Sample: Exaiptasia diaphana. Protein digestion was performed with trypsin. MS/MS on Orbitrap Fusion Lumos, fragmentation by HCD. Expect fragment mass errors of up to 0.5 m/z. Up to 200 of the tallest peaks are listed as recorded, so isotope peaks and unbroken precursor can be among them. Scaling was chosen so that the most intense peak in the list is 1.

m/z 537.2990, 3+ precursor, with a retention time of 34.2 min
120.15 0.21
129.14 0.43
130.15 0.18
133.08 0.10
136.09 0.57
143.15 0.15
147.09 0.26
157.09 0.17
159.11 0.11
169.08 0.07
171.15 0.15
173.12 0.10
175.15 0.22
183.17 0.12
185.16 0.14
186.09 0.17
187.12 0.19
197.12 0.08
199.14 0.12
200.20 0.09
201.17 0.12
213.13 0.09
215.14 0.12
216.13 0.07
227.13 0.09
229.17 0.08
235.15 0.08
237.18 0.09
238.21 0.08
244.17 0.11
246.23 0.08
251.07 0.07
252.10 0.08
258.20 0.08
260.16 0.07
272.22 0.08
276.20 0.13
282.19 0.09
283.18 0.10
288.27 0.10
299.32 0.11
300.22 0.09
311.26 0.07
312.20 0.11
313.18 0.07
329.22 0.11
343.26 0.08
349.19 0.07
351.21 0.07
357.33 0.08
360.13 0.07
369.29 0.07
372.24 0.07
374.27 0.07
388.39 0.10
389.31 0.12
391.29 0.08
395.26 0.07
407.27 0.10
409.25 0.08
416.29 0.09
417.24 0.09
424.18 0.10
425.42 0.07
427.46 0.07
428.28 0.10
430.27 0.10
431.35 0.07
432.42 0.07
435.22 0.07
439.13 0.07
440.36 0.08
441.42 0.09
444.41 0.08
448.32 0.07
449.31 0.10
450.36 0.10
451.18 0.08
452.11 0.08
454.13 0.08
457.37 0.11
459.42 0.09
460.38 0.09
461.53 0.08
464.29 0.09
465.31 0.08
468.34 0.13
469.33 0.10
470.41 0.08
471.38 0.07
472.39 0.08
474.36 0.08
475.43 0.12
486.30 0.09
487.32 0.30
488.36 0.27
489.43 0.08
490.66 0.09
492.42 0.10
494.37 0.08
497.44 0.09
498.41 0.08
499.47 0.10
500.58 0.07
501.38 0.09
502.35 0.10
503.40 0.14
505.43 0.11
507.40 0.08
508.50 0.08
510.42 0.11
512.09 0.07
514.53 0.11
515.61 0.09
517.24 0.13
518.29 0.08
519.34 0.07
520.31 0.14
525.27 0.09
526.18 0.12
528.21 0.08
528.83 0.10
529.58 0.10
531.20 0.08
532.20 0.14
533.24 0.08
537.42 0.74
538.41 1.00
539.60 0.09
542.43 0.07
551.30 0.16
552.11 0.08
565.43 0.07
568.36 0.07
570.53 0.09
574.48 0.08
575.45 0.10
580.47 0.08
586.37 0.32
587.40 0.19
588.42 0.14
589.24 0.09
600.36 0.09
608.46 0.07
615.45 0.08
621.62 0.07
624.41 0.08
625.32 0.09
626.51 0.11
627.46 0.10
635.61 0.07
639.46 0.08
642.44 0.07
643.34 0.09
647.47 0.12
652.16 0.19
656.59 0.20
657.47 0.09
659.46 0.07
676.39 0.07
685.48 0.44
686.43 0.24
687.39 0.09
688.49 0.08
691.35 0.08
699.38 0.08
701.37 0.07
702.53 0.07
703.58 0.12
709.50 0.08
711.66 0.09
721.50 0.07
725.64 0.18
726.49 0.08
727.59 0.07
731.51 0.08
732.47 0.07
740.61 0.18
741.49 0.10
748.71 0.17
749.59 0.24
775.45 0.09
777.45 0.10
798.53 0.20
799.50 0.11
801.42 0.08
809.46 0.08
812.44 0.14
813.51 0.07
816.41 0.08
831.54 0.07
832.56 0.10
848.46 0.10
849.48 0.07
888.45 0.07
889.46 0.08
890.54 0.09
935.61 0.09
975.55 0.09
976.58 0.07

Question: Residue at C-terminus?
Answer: Arginine (R)

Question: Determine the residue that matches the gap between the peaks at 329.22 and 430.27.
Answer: Peak-to-peak difference 101.05; matches threonine (T), residue mass 101.05.

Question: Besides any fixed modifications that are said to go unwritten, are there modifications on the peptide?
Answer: None.

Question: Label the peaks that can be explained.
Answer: 136.09 Y immonium, 685.48 y(7), 586.37 y(6), 487.32 y(5), 686.43 y(7) M+1, 175.15 y(1), 798.53 y(8), 656.59 y(12)²⁺, 143.15 a(2), 171.15 b(2), 812.44 b(7), 329.22 y(3), 799.50 y(8) M+1, 430.27 y(4), 935.61 y(9), 813.51 b(7) M+1

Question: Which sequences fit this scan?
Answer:
#1 LGQYVNHIVVGTPGR, probability 99%